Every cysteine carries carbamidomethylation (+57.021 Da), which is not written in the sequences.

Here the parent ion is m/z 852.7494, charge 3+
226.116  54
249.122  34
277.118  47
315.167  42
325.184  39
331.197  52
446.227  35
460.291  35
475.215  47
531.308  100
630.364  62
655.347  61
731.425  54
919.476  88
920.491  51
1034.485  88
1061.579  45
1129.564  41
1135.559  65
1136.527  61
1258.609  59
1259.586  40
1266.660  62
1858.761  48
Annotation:
ion	m/z
y5	531.308
y7	731.425
y9	919.476
y11	1135.559
b5	655.347
b9	1129.564
b10	1258.609
int. PTEF	475.215
First choice: KFHELPTEFEYTDGMTVAEIAK, probable
Molecular formula: C116H174N26O37S
Theoretical neutral mass: 2555.2254 Da
Cleavages seen: 7 of 21
Source protein: Translation initiation factor IF-2 (infB, Q97S57)
Position in protein: 369-390
Organism: Streptococcus pneumoniae
Measured neutral mass: 2555.226 Da
Residues whose order the peaks leave open: K1-L5, P6-F9, T12-D13, G14-M15, T16-V17, A18-K22

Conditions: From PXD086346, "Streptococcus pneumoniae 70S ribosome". The biological material was derived from Streptococcus pneumoniae TIGR4. Enzyme: trypsin. Tandem mass spectra were obtained on Q Exactive HF.